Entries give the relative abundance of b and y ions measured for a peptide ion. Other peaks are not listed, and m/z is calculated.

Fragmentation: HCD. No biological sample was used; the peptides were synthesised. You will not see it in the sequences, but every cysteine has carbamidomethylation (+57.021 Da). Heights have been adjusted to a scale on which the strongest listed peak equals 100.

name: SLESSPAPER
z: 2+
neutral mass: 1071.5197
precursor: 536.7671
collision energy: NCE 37
175.1190 20 [y1]
201.1234 55 [b2]
285.1557 12 [y5(2+)]
328.6718 2 [y6(2+)]
330.1660 9 [b3]
401.2143 28 [y3]
417.1980 1 [b4]
472.2514 10 [y4]
569.3042 100 [y5]
656.3362 28 [y6]
743.3682 66 [y7]
872.4108 57 [y8]
END

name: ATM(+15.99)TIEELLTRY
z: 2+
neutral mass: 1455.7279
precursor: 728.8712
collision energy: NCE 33
173.0921 5 [b2]
182.0812 2 [y1]
320.1275 7 [b3]
338.1823 8 [y2]
421.1751 13 [b4]
439.2299 20 [y3]
462.2453 2 [y7(2+)]
534.2592 2 [b5]
552.3140 21 [y4]
642.8289 1 [y10(2+)]
665.3981 23 [y5]
794.4407 31 [y6]
923.4833 100 [y7]
1036.5674 36 [y8]
1137.6150 40 [y9]
1284.6504 3 [y10]
END

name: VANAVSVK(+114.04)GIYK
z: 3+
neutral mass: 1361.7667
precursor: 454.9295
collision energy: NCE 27
147.1128 16 [y1]
171.1128 35 [b2]
285.1557 32 [b3]
310.1761 24 [y2]
356.1928 27 [b4]
361.7134 6 [y5(2+)]
411.2476 9 [y6(2+)]
423.2602 4 [y3]
454.7636 24 [y7(2+)]
455.2613 17 [b5]
480.2816 45 [y4]
504.2979 13 [y8(2+)]
539.8164 13 [y9(2+)]
542.2933 4 [b6]
596.8379 12 [y10(2+)]
632.3564 18 [y11(2+)]
722.4196 46 [y5]
821.4880 18 [y6]
883.4996 1 [b8]
908.5200 100 [y7]
940.5211 2 [b9]
1007.5884 27 [y8]
1078.6255 8 [y9]
END

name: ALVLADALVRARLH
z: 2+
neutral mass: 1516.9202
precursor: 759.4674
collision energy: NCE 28
156.0768 13 [y1]
185.1284 7 [b2]
269.1608 4 [y2]
284.1969 10 [b3]
397.2809 4 [b4]
425.2619 1 [y3]
468.2985 100 [y8(2+)]
496.2990 4 [y4]
525.8120 3 [y9(2+)]
583.3450 2 [b6]
617.8726 3 [y11(2+)]
625.3906 19 [b12(2+)]
654.3821 2 [b7]
667.4068 2 [y12(2+)]
681.9326 14 [b13(2+)]
751.4686 32 [y6]
END